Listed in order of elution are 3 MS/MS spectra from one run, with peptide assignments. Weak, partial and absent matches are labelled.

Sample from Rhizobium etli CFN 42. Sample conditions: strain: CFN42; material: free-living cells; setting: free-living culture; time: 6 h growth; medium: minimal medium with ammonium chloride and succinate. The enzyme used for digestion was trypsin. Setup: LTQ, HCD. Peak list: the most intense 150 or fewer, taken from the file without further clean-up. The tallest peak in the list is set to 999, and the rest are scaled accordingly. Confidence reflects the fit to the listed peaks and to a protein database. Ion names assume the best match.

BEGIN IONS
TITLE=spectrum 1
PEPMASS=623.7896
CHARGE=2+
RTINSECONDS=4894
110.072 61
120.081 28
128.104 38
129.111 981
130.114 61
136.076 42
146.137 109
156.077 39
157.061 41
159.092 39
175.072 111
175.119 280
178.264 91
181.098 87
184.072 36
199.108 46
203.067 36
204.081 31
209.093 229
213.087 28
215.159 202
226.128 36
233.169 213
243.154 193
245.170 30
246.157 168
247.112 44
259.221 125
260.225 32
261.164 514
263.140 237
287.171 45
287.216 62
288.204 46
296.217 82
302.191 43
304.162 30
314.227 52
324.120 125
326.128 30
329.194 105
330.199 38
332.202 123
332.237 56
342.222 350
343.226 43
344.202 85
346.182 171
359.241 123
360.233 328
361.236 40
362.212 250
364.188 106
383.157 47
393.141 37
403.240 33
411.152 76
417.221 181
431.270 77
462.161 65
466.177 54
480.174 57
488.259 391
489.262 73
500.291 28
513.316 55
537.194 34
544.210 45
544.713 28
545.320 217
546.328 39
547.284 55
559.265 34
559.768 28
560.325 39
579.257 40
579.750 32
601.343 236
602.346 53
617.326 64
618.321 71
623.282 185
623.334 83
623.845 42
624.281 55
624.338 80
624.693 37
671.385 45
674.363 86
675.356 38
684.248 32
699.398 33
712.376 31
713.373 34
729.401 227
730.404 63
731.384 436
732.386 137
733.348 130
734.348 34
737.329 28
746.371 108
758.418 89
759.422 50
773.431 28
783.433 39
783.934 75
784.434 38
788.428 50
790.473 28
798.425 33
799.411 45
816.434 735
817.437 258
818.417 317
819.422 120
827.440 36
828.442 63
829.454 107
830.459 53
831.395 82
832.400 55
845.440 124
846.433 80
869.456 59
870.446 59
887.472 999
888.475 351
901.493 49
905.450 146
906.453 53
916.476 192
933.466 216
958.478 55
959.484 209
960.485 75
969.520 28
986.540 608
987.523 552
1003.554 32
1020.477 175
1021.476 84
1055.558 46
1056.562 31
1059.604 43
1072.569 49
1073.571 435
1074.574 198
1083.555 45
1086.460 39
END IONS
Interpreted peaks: 175.119 -> y1, 246.157 -> y2, 359.241 -> y3, 545.320 -> y4, 674.363 -> y5, 731.384 -> y6, 818.417 -> y7, 905.450 -> y8, 1020.477 -> y9, 559.265 -> y10^2, 713.373 -> y6-18, 209.093 -> b2-18, 324.120 -> b3-18, 411.152 -> b4-18, 684.248 -> b7-18, 199.108 -> a2, 159.092 -> immonium W, 546.328 -> y4 iso1, 559.768 -> y10^2 iso1, 732.386 -> y6 iso1, 819.422 -> y7 iso1, 906.453 -> y8 iso1, 1021.476 -> y9 iso1
Sequence: EPDSSGEWLAR (prob. 0.99)
Molecular formula: C53H79N15O20; Error: +1.7 ppm; Bonds covered: 10 of 10; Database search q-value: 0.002

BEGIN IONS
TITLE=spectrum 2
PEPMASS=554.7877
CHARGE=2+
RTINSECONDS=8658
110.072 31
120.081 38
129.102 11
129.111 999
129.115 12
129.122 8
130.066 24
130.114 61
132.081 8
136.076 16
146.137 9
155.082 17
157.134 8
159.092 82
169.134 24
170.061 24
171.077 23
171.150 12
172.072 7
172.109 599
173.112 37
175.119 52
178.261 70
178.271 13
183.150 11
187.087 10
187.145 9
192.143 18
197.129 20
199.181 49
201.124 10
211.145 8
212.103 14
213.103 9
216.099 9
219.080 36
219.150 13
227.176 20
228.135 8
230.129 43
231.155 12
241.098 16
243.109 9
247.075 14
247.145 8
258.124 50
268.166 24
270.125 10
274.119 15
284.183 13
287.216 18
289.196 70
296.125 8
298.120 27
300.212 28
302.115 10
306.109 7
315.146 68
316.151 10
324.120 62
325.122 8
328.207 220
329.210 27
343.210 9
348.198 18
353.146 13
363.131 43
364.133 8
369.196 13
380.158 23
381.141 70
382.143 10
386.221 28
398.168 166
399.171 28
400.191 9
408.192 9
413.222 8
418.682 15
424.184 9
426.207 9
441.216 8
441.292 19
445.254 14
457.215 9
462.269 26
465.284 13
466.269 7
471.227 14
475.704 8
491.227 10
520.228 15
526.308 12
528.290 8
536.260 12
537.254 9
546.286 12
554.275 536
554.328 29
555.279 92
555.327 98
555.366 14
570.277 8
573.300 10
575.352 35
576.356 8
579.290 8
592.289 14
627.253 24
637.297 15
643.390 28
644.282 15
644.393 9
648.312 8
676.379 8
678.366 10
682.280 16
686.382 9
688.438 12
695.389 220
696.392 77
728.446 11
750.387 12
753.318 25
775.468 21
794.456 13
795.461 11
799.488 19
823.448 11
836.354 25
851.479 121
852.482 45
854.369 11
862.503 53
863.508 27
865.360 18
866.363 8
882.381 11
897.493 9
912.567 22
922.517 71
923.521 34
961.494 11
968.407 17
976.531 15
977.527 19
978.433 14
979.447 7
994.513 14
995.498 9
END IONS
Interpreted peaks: 175.119 -> y1, 462.269 -> y4, 575.352 -> y5, 688.438 -> y6, 775.468 -> y7, 862.503 -> y8, 247.075 -> b2, 219.080 -> a2, 306.109 -> a3, 129.115 -> immonium R, 576.356 -> y5 iso1, 863.508 -> y8 iso1
Sequence: DMSSLISSIR (prob. 0.85)
Molecular formula: C45H81N13O17S; Error: +1.3 ppm; Bonds covered: 6 of 9; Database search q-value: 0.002
Probable second peptide in the scan: WAGVPFYLR [z=2] - 258.124 -> b2, 315.146 -> b3, 695.389 -> y5, 794.456 -> y6, 851.479 -> y7, 922.517 -> y8

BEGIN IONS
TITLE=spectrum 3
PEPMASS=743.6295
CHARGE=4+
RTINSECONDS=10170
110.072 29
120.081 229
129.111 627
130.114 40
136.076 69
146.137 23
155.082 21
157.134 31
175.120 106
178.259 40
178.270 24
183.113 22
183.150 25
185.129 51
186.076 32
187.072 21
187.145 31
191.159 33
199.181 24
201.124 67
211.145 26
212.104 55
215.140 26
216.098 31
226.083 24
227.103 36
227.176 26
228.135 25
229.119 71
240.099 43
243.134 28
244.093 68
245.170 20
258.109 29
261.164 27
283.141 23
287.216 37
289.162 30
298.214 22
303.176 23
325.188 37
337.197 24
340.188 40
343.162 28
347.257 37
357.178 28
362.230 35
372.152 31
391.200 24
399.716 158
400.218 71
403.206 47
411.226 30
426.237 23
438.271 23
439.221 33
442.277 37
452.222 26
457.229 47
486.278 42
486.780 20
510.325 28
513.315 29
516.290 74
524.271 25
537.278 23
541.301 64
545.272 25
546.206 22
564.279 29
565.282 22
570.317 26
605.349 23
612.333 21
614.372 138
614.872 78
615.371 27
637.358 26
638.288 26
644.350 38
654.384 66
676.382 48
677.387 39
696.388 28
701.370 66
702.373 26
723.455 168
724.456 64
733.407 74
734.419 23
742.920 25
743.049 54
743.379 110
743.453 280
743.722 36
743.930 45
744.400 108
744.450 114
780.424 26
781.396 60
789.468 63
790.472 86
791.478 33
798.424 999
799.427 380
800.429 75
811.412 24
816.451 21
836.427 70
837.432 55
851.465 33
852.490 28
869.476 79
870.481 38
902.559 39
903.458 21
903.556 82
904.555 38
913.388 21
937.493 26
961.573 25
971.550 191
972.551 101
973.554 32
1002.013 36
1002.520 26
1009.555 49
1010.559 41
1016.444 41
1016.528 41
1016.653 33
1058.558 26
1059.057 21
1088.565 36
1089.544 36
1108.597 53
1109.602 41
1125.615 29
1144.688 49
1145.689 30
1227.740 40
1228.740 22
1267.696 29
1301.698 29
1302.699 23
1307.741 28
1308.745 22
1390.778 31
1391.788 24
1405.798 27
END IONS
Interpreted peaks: no assignments
Sequence: unassigned